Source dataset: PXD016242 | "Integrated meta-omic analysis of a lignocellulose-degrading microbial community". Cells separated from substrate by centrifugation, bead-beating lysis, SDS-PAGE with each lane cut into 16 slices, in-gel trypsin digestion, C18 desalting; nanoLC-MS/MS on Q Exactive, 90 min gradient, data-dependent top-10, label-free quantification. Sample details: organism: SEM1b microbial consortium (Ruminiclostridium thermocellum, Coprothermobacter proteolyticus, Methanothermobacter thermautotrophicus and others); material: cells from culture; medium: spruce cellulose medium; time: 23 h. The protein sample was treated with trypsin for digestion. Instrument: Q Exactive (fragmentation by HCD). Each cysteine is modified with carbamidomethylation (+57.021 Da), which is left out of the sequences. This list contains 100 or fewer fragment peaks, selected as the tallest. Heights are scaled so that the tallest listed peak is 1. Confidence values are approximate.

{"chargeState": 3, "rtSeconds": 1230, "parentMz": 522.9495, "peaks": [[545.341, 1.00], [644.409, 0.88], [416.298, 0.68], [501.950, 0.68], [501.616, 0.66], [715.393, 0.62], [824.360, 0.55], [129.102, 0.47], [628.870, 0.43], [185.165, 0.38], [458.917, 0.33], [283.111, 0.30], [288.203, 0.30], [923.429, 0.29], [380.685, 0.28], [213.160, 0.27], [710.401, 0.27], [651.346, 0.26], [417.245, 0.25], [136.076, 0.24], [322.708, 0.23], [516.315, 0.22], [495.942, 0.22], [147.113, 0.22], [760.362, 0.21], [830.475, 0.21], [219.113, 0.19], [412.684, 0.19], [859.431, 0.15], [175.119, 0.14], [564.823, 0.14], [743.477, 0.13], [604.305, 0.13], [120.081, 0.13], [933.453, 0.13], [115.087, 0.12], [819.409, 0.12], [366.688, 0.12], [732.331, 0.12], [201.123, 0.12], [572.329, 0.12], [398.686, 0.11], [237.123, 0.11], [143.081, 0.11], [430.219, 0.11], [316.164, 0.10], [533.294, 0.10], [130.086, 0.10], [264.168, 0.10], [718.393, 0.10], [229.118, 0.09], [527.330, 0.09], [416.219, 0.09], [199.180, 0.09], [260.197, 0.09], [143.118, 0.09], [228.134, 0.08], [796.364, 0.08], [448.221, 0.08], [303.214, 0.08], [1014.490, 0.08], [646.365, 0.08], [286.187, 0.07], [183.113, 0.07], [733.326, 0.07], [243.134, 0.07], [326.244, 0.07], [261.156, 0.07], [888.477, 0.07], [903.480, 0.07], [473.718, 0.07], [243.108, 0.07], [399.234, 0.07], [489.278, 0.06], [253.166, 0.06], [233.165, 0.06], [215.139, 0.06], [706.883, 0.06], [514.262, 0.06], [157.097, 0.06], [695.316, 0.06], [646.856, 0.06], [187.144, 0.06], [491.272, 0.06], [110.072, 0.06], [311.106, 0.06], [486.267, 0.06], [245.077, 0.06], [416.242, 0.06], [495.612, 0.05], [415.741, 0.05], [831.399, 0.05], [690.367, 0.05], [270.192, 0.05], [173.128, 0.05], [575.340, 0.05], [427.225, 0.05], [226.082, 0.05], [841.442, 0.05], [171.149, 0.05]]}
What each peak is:
129.102,y1-H2O
130.086,y1-NH3
136.076,imm Y
147.113,y1
264.168,y4-H2O²⁺
283.111,a2
286.187,y2-NH3
303.214,y2
311.106,b2
322.708,y5²⁺
399.234,internal-EIR
412.684,b6²⁺
416.298,y3
501.616,p-CH4SO³⁺
501.950,p-CH4SO³⁺+i
514.262,internal-LRDE
527.330,y4-H2O
545.341,y4
572.329,y9²⁺
628.870,y10²⁺
644.409,y5
695.316,b5
710.401,y11²⁺
743.477,y6
760.362,b6-CH4SO
796.364,a6
824.360,b6
859.431,b7-CH4SO
923.429,b7
Proposed peptides:
* M(+15.99)YLRDEVVEIRK (99%)
PTMs: oxidation on M1; Monoisotopic mass: 1565.8236 Da; Share of listed intensity explained: 51%; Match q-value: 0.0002; Species: Acetivibrio thermocellus; Observed mass: 1565.827 Da